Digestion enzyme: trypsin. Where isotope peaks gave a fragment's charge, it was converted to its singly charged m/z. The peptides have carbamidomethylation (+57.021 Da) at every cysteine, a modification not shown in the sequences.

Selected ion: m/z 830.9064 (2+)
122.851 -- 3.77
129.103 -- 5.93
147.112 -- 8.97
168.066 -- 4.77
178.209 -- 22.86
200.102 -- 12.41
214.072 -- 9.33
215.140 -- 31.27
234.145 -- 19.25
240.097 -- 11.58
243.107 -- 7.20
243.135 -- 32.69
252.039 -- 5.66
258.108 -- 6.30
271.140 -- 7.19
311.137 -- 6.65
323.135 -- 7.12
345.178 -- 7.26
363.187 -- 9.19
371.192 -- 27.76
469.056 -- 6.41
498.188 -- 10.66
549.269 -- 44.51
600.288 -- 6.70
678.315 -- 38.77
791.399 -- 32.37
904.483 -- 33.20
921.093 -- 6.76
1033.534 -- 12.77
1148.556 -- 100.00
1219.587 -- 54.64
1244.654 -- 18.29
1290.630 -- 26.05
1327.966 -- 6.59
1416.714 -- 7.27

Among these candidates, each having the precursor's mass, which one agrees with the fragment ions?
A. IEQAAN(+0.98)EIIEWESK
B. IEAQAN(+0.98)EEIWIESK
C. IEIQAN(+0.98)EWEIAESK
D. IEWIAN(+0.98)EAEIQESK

IEQAAN(+0.98)EIIEWESK, listed as A.

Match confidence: 0.99
Assigned peaks:
147.11	y1
234.15	y2
363.19	y3
549.27	y4
678.32	y5
791.40	y6
904.48	y7
1033.53	y8
1148.56	y9
1219.59	y10
1290.63	y11
243.14	b2
371.19	b3
129.10	y1-H2O
345.18	y3-H2O
215.14	a2
200.10	QA internal
240.10	EQ-H2O internal
258.11	EQ internal
271.14	QAA internal